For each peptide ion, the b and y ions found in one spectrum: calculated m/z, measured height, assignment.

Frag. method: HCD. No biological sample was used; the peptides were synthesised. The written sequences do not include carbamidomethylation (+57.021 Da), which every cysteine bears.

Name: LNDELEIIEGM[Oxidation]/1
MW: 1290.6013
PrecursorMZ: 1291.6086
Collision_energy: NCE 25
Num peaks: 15
223.075 7 y2+
343.161 3 b3+
352.117 9 y3+
465.201 14 y4+
472.204 18 b4+
578.285 17 y5+
585.288 16 b5+
707.328 11 y6+
714.330 78 b6+
820.412 4 y7+
827.415 100 b7+
940.499 39 b8+
1069.541 24 b9+
1126.563 10 b10+
1178.525 11 y10+

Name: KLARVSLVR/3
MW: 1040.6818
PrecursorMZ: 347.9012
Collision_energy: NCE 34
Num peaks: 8
175.119 29 y1+
274.187 3 y2+
365.240 2 y6++
387.271 3 y3+
400.759 32 y7++
457.301 100 y8++
474.303 8 y4+
573.372 9 y5+

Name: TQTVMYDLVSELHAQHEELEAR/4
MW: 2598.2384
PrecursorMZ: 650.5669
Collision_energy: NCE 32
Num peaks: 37
175.119 18 y1+
230.114 53 b2+
246.156 19 y2+
331.161 11 b3+
375.199 5 y3+
407.199 1 y10+++
430.230 4 b4+
442.217 5 y7++
444.893 2 y11+++
488.283 8 y4+
516.918 8 y13+++
541.765 5 y9++
549.941 3 y14+++
561.270 4 b5+
587.636 1 y15+++
610.294 36 y10++
617.325 11 y5+
625.978 1 y16+++
666.836 23 y11++
680.332 3 y17+++
724.013 1 y18+++
724.333 3 b6+
731.358 10 y12++
746.368 11 y6+
774.874 100 y13++
824.408 50 y14++
839.360 5 b7+
880.950 26 y15++
883.427 15 y7+
938.463 38 y16++
1011.485 15 y8+
1019.995 28 y17++
1082.522 22 y9+
1085.515 26 y18++
1219.581 11 y10+
1332.666 3 y11+
1548.740 4 y13+

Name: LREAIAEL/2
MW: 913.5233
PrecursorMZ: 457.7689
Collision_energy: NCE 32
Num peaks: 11
132.102 65 y1+
235.640 2 b4++
261.145 3 y2+
270.192 5 b2+
332.182 1 y3+
399.235 5 b3+
470.272 29 b4+
583.356 65 b5+
654.393 100 b6+
783.436 95 b7+
801.446 1 y7+

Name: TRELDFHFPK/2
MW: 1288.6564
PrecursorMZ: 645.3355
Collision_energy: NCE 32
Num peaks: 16
147.113 26 y1+
244.166 100 y2+
391.234 19 y3+
450.222 44 b7++
500.283 2 b4+
523.756 11 b8++
528.293 2 y4+
572.283 4 b9++
594.812 2 y9++
615.310 40 b5+
675.361 6 y5+
762.378 29 b6+
790.388 2 y6+
899.437 31 b7+
1032.515 2 y8+
1046.505 54 b8+